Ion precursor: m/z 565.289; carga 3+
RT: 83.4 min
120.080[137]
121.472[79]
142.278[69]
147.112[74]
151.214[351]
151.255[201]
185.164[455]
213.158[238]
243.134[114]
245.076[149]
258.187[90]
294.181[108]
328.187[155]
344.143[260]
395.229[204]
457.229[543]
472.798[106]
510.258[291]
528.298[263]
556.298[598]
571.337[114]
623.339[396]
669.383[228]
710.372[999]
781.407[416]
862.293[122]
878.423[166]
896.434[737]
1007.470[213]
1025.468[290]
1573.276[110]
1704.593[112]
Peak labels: 120.08 is imm. F | 147.11 is y1 | 185.16 is a2 | 213.16 is b2 | 243.13 is int LE | 245.08 is int ED | 294.18 is y2 | 328.19 is int DVL | 344.14 is int VED | 395.23 is y3 | 457.23 is b4 | 510.26 is y4 | 528.30 is a5 | 556.30 is b5 | 623.34 is y5 | 669.38 is b6 | 710.37 is y6 | 781.41 is y7 | 878.42 is y8-H2O | 896.43 is y8 | 1007.47 is y9-H2O | 1025.47 is y9
Top candidate: LVEDVLEDASLDTFK, confident, 99%
PTMs: none | Intensity explained: 84% | Backbone bonds with an ion: 12 of 14 | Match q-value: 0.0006 | Stretches of unproven order: L1-V2, E3-D4

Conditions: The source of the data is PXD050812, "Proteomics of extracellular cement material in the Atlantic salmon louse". The sample analysed here came from Lepeophtheirus salmonis. Conditions of this sample: material: cement (egg string material); time: adult female; extract: SDS-PAGE gel band at 100 kDa. The proteins underwent trypsin digestion. Mass spectrometer Orbitrap Eclipse, fragmentation HCD.